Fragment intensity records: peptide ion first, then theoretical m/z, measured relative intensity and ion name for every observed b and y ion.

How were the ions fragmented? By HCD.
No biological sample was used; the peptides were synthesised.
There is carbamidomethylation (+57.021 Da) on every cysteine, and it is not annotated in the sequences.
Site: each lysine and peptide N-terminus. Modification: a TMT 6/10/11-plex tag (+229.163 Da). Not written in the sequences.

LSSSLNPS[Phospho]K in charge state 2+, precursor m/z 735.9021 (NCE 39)
[343.254, 61] [b(1)]
[376.276, 100] [y(1)]
[430.286, 32] [b(2)]
[517.318, 24] [b(3)]
[604.350, 63] [b(4)]
[717.434, 45] [b(5)]
[831.477, 89] [b(6)]

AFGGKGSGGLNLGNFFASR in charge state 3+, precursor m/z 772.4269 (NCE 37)
[175.119, 51] [y(1)]
[262.151, 12] [y(2)]
[301.207, 64] [b(1)]
[333.188, 17] [y(3)]
[448.276, 21] [b(2)]
[460.292, 10] [b(5)++]
[480.257, 15] [y(4)]
[488.803, 5] [b(6)++]
[505.297, 12] [b(3)]
[532.319, 11] [b(7)++]
[560.829, 9] [b(8)++]
[562.319, 9] [b(4)]
[589.340, 39] [b(9)++]
[627.325, 14] [y(5)]
[645.882, 34] [b(10)++]
[702.904, 100] [b(11)++]
[741.368, 10] [y(6)]
[759.446, 20] [b(12)++]
[787.956, 36] [b(13)++]
[798.389, 36] [y(7)]
[844.978, 63] [b(14)++]
[877.481, 9] [y(15)++]
[905.992, 8] [y(16)++]
[911.473, 21] [y(8)]
[918.512, 14] [b(15)++]
[934.502, 22] [y(17)++]
[1008.037, 32] [y(18)++]
[1025.516, 27] [y(9)]
[1071.081, 18] [b(18)++]
[1138.600, 4] [y(10)]
[1177.673, 4] [b(9)]
[1195.622, 10] [y(11)]
[1252.643, 20] [y(12)]
[1339.675, 11] [y(13)]
[1396.697, 26] [y(14)]
[1404.800, 4] [b(11)]

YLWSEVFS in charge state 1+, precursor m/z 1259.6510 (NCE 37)
[393.234, 100] [b(1)]
[506.318, 77] [b(2)]
[692.397, 29] [b(3)]
[779.429, 29] [b(4)]
[908.472, 37] [b(5)]
[1007.540, 6] [b(6)]